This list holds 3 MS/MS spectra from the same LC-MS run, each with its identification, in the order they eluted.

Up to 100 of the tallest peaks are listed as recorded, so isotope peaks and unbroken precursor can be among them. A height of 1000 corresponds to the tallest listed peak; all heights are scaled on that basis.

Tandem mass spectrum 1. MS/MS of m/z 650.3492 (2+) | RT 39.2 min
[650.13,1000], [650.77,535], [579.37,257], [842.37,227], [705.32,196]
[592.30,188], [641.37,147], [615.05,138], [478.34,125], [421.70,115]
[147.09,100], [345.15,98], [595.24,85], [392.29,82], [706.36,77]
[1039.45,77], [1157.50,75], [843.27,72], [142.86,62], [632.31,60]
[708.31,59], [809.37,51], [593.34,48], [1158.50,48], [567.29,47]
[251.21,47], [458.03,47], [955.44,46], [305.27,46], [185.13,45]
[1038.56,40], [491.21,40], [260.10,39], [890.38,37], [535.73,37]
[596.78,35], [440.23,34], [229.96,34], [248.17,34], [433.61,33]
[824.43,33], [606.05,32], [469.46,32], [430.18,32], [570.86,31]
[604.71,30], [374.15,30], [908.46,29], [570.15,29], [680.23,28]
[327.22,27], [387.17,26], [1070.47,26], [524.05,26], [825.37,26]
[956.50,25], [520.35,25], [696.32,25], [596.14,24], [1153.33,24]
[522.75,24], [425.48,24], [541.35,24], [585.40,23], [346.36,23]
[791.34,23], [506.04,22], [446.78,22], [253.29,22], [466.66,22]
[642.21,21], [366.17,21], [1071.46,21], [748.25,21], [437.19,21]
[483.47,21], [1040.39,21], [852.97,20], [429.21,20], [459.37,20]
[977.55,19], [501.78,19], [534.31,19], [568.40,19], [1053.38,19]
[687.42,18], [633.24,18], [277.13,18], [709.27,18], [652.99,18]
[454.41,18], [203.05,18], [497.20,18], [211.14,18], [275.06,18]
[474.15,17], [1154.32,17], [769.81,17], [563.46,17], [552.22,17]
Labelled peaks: y1 147.09 | y2 248.17 | y3 305.27 | y4 392.29 | y5 491.21 | y6 592.30 | y7 705.32 | y8 842.37 | y8^2 421.70 | y9 955.44 | y9^2 478.34 | y10 1070.47 | y10^2 535.73 | y11 1157.50 | y11^2 579.37 | y12^2 615.05 | b4 345.15 | b6 595.24 | b7 708.31 | b8 809.37 | b9 908.46 | y4-H2O 374.15 | y5-NH3 474.15 | y7-H2O 687.42 | y8-H2O 824.43 | b5-H2O 440.23 | b8-H2O 791.34 | b9-H2O 890.38 | b10-H2O 977.55 | a5 430.18 | a6 567.29 | precursor-H2O^2 641.37 | y6 M+1 593.34 | b6 M+1 596.14 | y7 M+1 706.36 | b7 M+1 709.27 | y8 M+1 843.27 | y9 M+1 956.50 | y10 M+1 1071.46 | y11 M+1 1158.50
Candidates, best first:
- AASDLHLTVSGTK - 0.99
Precursor mass error: +0.6 ppm | Protein: Polyribonucleotide nucleotidyltransferase (pnp, D6GRX8) | Precursor neutral mass: 1298.684 Da

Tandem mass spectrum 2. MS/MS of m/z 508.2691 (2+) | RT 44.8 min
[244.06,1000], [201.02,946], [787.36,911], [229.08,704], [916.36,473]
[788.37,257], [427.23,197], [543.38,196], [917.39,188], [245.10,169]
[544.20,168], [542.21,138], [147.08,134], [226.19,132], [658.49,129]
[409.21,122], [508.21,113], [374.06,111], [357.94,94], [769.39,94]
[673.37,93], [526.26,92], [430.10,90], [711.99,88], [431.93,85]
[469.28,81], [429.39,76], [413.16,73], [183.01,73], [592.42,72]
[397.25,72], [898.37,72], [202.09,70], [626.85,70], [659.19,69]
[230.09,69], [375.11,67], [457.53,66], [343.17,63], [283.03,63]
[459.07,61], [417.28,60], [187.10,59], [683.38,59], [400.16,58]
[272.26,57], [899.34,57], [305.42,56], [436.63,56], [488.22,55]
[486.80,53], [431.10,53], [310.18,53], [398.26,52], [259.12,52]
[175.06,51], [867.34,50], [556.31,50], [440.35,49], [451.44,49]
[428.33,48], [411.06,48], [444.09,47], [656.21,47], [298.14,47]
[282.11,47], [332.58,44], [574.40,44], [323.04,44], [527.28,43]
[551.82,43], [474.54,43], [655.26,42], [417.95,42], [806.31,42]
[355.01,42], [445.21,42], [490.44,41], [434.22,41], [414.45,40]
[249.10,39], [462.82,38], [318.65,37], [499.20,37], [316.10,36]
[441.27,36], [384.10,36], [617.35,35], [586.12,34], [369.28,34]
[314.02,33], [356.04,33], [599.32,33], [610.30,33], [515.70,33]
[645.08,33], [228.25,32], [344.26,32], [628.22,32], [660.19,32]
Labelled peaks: y1 147.08 | y2 244.06 | y3 343.17 | y4 430.10 | y5 543.38 | y6 658.49 | y7 787.36 | y8 916.36 | b2 229.08 | b3 357.94 | b6 673.37 | y2-H2O 226.19 | y5-NH3 526.26 | y7-H2O 769.39 | y8-H2O 898.37 | b6-H2O 655.26 | a2 201.02 | y5-NH3 M+1 527.28 | y7 M+1 788.37 | y8 M+1 917.39
Candidates, best first:
- VEEDLSVPK - 0.99
Precursor mass error: +0.3 ppm | Protein: RNA polymerase sigma factor SigA (sigA, D6GS17) | Precursor neutral mass: 1014.524 Da

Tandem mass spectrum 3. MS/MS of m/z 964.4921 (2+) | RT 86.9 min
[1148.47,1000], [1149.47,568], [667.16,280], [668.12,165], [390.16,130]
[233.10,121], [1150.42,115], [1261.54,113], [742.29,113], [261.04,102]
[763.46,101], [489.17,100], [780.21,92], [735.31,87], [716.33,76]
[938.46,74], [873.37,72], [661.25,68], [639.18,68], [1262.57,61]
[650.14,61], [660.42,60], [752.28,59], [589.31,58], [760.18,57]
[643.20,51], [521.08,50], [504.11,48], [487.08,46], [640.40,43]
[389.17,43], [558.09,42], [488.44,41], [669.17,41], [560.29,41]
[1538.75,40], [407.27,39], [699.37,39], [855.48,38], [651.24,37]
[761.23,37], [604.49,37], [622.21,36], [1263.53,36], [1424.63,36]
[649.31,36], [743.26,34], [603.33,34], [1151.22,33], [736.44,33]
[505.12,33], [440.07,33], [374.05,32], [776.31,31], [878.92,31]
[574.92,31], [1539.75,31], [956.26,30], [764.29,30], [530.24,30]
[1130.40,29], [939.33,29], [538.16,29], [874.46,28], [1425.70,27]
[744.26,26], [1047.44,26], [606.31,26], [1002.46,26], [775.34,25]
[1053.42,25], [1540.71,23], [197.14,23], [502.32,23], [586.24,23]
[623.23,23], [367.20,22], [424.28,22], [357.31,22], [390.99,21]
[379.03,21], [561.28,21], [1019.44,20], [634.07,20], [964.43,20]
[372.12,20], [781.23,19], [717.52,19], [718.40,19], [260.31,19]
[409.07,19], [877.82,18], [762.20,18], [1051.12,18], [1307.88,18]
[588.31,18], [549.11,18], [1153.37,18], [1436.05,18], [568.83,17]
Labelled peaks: y3 389.17 | y5 589.31 | y6 660.42 | y7 775.34 | y8 938.46 | y10 1148.47 | y11 1261.54 | y12 1424.63 | y13 1538.75 | b2 261.04 | b3 390.16 | b4 504.11 | b5 667.16 | b6 780.21 | y6-NH3 643.20 | b4-NH3 487.08 | b5-H2O 649.31 | b5-NH3 650.14 | b6-NH3 763.46 | a2 233.10 | a5 639.18 | a6 752.28 | b3 M+1 390.99 | b6-NH3 M+1 764.29 | b6 M+1 781.23 | y8 M+1 939.33 | y10 M+1 1149.47 | y11 M+1 1262.57 | y12 M+1 1425.70
Candidates, best first:
- M(ox)LENYIPIYDATVIEK - 0.99
Precursor mass error: +2.5 ppm | Protein: Glutamyl-tRNA(Gln) amidotransferase subunit A (gatA, D6GSC2) | Precursor neutral mass: 1926.970 Da

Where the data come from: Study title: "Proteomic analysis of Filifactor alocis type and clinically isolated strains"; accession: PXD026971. Biological source: Filifactor alocis. The study compares the whole proteomes of a Filifactor alocis reference strain and nine clinical oral isolates by label-free quantification, in triplicate cultures per strain. Strains carrying the RTX toxin gene ftxA are compared with strains lacking it. Proteins were digested with trypsin. The mass spectrometer used was Orbitrap Fusion, with HCD as the fragmentation method. Fragment tolerance: 0.5 m/z.